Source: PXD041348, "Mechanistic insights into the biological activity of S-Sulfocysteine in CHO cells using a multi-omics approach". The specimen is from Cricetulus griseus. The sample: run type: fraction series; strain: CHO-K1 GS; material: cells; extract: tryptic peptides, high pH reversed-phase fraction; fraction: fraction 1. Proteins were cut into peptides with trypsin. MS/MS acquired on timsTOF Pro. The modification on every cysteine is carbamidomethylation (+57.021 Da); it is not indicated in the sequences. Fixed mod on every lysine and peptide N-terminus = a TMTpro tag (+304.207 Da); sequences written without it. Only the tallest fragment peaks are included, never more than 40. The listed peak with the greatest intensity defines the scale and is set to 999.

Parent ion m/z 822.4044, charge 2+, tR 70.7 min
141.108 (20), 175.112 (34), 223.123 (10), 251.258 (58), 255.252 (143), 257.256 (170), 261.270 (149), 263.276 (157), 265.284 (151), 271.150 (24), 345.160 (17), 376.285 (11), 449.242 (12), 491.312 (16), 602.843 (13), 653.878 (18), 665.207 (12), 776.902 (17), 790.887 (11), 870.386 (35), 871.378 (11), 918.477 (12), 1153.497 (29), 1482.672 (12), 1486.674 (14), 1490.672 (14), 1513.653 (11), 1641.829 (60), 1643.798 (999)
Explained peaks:
m/z 870.39: y7
m/z 1153.50: y10 +PAD
m/z 491.31: b2 +VS
m/z 918.48: b7
m/z 376.29: a1
m/z 1643.80: parent
Interpretation: VSPADSGEYVCR
ID confidence: probable, 90%
Other contenders: none found
PTMs: only the fixed ones | Formula: C63[13C]7H111N17[15N]2O24S | Intensity explained: 49% | Bond coverage: 3 of 11 | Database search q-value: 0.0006 | Order taken from the database: V1-S2, P3-D5, S6-G7, E8-R12